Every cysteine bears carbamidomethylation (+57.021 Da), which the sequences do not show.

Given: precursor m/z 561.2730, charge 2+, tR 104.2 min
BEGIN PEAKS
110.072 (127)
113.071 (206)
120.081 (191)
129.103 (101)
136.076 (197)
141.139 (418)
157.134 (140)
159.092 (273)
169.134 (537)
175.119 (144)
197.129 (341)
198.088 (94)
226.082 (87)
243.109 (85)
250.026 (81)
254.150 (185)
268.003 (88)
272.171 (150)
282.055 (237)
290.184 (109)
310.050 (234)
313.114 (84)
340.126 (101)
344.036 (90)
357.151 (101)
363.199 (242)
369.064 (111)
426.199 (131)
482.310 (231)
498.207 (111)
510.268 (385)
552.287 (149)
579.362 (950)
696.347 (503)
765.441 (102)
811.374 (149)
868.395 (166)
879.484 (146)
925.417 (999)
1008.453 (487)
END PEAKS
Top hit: LAS[Dehydrated]GDWFTSR (confidence 85%)
Mods: dehydration on S3
Chemical formula: C51H72N14O15
Calculated mass: 1120.5302 Da
Mass error: +1.1 ppm
Intensity explained: 34%
Measured neutral mass: 1120.531 Da
Order not fixed by the main ion series: A2-S3, T8-S9
Annotated peaks:
BEGIN PEAKS
110.072 (127) "?"
113.071 (206) "?"
120.081 (191) "imm. F"
129.103 (101) "?"
136.076 (197) "?"
141.139 (418) "?"
157.134 (140) "a2+"
159.092 (273) "imm. W"
169.134 (537) "?"
175.119 (144) "y1+"
197.129 (341) "?"
198.088 (94) "int AS[Dehydrated]G"
226.082 (87) "?"
243.109 (85) "?"
250.026 (81) "?"
254.150 (185) "b3+"
268.003 (88) "?"
272.171 (150) "?"
282.055 (237) "?"
290.184 (109) "?"
310.050 (234) "?"
313.114 (84) "int AS[Dehydrated]GD"
340.126 (101) "?"
344.036 (90) "?"
357.151 (101) "?"
363.199 (242) "y3+"
369.064 (111) "?"
426.199 (131) "b5+"
482.310 (231) "?"
498.207 (111) "?"
510.268 (385) "y4+"
552.287 (149) "?"
579.362 (950) "?"
696.347 (503) "y5+"
765.441 (102) "?"
811.374 (149) "y6+"
868.395 (166) "y7+"
879.484 (146) "?"
925.417 (999) "?"
1008.453 (487) "y9+"
END PEAKS

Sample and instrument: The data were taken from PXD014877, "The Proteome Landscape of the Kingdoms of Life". Experimental condition: organism: Gallus gallus; fraction: high-pH fraction 7. The proteins were cleaved with trypsin. MS2 spectra: HCD, acquired on Q Exactive.